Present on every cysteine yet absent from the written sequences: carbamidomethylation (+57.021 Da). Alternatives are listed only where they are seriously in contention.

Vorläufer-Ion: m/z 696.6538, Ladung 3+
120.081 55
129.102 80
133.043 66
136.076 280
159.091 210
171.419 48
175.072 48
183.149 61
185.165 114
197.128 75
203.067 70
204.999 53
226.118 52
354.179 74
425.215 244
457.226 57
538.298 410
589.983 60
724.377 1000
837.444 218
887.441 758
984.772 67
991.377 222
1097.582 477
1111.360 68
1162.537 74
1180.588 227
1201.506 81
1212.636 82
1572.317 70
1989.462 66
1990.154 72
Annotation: 133.04 = imm C(cam) | 136.08 = imm Y | 159.09 = imm W | 175.07 = a2 | 203.07 = b2 | 354.18 = y5-NH3++ | 425.22 = y3 | 538.30 = y4 | 724.38 = y5 | 887.44 = y6 | 991.38 = b9 | 1097.58 = y8 | 1201.51 = b11
Potential peptides:
1) SDCQDAAKDPLYWISYR | high, 90%
Modifications: only the fixed ones
Calculated mass: 2086.9418 Da
Error: -1.1 ppm
Share of listed intensity explained: 71%
Cleavages seen: 6 of 16
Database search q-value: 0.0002
Order not fixed by the main ion series: S1-D2, C3-D9, P10-L11, S15-R17

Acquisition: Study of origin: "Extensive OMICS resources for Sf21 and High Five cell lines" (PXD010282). The study covers Spodoptera frugiperda and Trichoplusia ni. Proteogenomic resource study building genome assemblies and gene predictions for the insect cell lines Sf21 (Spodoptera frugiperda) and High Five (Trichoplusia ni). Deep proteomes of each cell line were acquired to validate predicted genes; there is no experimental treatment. The sample: strain: High Five; material: cells; extract: tryptic peptides, high pH reversed-phase prefractionated; method: MaxQuant Andromeda peak list, HCD FTMS. Proteolysis was carried out with trypsin. Note that fragments of known charge are reported as if singly charged.